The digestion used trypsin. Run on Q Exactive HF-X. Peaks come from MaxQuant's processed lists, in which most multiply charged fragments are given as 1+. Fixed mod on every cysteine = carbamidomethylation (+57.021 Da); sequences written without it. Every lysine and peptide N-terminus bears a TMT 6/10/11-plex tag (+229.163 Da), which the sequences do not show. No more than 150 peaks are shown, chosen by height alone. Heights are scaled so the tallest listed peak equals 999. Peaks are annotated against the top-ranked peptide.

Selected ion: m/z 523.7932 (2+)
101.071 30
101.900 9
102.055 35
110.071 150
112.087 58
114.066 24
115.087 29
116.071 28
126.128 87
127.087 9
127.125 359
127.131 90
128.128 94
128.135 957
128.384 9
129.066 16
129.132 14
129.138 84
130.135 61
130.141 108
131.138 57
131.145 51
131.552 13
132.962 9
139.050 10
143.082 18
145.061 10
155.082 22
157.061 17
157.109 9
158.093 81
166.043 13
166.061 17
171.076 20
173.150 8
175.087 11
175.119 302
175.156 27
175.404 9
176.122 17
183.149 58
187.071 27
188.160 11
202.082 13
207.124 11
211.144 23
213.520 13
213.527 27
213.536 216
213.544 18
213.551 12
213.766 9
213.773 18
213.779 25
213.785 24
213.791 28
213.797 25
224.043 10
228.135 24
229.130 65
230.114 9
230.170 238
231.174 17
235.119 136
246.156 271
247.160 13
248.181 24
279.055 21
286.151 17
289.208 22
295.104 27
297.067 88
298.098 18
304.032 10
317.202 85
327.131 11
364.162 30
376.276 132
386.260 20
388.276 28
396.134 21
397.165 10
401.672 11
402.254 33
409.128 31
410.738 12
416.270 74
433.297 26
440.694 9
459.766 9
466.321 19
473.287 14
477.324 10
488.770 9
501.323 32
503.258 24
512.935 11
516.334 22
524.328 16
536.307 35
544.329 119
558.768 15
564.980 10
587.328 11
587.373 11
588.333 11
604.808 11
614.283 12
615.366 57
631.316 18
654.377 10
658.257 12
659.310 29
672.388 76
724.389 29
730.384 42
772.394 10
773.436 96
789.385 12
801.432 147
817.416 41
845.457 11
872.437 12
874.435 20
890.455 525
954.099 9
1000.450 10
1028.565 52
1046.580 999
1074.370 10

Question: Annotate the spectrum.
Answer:
1046.580 → precursor
128.135 → tag reporter
127.125 → tag reporter
175.119 → y1
246.156 → y2
230.170 → whole tag
801.432 → b6
544.329 → b3
130.141 → tag reporter
773.436 → a6
128.128 → tag reporter
127.131 → tag reporter
126.128 → tag reporter
317.202 → b1
129.138 → tag reporter
158.093 → y1-NH3
672.388 → b5
416.270 → b2
229.130 → y2-NH3
130.135 → tag reporter
112.087 → imm R-NH3
615.366 → b4
131.138 → tag reporter
131.145 → tag reporter
730.384 → y7
102.055 → imm E
101.071 → imm Q
388.276 → a2
503.258 → y5
289.208 → a1
516.334 → a3
631.316 → y6
231.174 → whole tag iso1
176.122 → y1 iso1
129.132 → tag reporter
247.160 → y2 iso1
587.373 → a4
654.377 → b5-H2O
157.109 → y1-H2O

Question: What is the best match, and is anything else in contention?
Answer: SVQAGEAR - 99%